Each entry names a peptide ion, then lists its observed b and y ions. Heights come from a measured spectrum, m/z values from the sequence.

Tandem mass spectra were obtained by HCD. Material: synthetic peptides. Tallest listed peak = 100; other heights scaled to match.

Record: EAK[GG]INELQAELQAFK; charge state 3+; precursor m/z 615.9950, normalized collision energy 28
147.1128	6	y1
201.0870	7	b2
294.1812	7	y2
365.2183	13	y3
400.2009	2	b6^2
403.7240	3	y7^2
443.2249	9	b3
456.7429	3	b7^2
467.7533	5	y8^2
493.2769	14	y4
520.7722	2	b8^2
524.2953	3	y9^2
556.3090	5	b4
606.3610	26	y5
620.8120	1	b10^2
670.3519	3	b5
735.4036	36	y6
799.3945	23	b6
806.4407	100	y7
823.4490	8	y13^2
858.9676	1	y14^2
912.4785	11	b7
934.4993	66	y8
1040.5371	2	b8
1047.5834	6	y9
1176.6259	1	y10
1290.6688	1	y11

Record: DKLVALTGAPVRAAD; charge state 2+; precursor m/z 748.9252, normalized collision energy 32
244.1292	34	b2
357.2133	42	b3
432.2201	3	y4
456.2816	29	b4
527.3188	19	b5
628.3413	28	y6
640.4028	14	b6
646.8879	1	b13^2
682.4064	3	b14^2
691.4117	4	y14^2
699.3784	12	y7
741.4505	6	b7
756.3999	54	y8
798.4720	1	b8
857.4476	82	y9
869.5091	5	b9
970.5316	56	y10
1041.5687	100	y11
1140.6372	49	y12
1253.7212	19	y13

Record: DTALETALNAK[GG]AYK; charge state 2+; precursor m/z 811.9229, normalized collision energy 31
147.1128	11	y1
217.0819	14	b2
288.1190	67	b3
310.1761	12	y2
381.2133	21	y3
401.2031	30	b4
461.2613	2	y7^2
530.2457	15	b5
547.3036	4	y9^2
611.8250	3	y10^2
623.3511	22	y4
631.2933	8	b6
668.3670	6	y11^2
694.3882	24	y5
702.3304	7	b7
703.8856	3	y12^2
754.4094	2	y13^2
808.4312	53	y6
815.4146	3	b8
921.5153	66	y7
992.5524	60	y8
1000.4946	4	b10
1093.6000	100	y9
1222.6426	77	y10
1242.6324	1	b11
1335.7267	16	y11
1406.7638	5	y12

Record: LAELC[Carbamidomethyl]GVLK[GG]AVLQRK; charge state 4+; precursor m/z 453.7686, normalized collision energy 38
147.1128	4	y1
185.1284	24	b2
216.1399	2	y3^2
303.2139	11	y2
314.1711	26	b3
357.7347	3	y6^2
427.2551	9	b4
431.2725	26	y3
478.8036	22	y7^2
535.3456	26	y8^2
544.3566	53	y4
584.8799	9	y9^2
613.3906	20	y10^2
643.4250	43	y5
693.4059	21	y11^2
714.4621	100	y6
743.3756	3	b7
749.9479	6	y12^2
956.6000	32	y7
1069.6841	22	y8
1168.7524	3	y9
1225.7739	6	y10